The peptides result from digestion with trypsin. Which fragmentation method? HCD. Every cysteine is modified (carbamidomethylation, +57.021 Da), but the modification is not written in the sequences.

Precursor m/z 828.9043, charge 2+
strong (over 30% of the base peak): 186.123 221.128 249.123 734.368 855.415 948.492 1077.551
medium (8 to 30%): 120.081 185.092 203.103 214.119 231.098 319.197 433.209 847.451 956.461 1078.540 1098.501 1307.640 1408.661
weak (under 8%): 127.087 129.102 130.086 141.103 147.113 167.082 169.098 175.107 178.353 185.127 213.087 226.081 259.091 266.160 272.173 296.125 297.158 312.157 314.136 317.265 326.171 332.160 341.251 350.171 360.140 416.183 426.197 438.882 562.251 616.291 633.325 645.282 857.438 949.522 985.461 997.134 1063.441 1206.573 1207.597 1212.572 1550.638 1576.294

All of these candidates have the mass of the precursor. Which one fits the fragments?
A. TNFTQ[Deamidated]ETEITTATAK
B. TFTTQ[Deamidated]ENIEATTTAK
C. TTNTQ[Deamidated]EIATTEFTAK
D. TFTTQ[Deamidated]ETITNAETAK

Choice D, TFTTQ[Deamidated]ETITNAETAK.

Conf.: secure
Annotated peaks: y1 147.113, y3 319.197, y6 633.325, y7 734.368, y8 847.451, y9 948.492, y10 1077.551, y11 1206.573, y12 1307.640, y13 1408.661, b2 249.123, b3 350.171, y1-H2O 129.102, y1-NH3 130.086, y6-NH3 616.291, b3-H2O 332.160, b4-H2O 433.209, b5-H2O 562.251, a2 221.128, TT-CO internal 175.107, TT-H2O internal 185.092, TT internal 203.103, TQ[Deamidated]-H2O internal 213.087, TQ[Deamidated] internal 231.098, Q[Deamidated]E internal 259.091, TQ[Deamidated]E internal 360.140, F immonium 120.081